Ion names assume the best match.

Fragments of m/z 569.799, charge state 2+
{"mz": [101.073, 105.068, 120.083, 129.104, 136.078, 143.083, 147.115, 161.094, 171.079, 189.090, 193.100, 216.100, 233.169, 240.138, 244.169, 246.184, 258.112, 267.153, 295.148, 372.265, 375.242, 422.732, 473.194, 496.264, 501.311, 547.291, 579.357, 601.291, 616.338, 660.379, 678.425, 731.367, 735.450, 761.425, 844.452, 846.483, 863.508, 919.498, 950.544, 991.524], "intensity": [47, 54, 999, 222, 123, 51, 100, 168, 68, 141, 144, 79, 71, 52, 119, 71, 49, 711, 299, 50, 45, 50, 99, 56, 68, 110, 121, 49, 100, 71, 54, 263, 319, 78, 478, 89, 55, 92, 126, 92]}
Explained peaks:
- 147.115: y1 +K
- 244.169: y2 +P
- 372.265: y3 +K
- 501.311: y4 +E
- 616.338: y5 +D
- 731.367: y6 +D
- 844.452: y7 +L
- 422.732: y7²⁺
- 991.524: y8 +F
- 496.264: y8²⁺
- 295.148: b2 +FF
- 129.104: y1-H2O
- 267.153: a2
- 473.194: LDDE internal
- 120.083: Imm-F
Interpretation: FFLDDEKPK
Confidence: almost certain, 99%
Molecular formula: C54H79N11O16; Theoretical neutral mass: 1137.5706 Da; Observed mass: 1137.583 Da

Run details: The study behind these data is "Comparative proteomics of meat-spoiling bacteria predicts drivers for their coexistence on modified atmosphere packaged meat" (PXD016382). Digestion of the proteins employed trypsin. Which instrument and fragmentation? Q Exactive HF-X and HCD.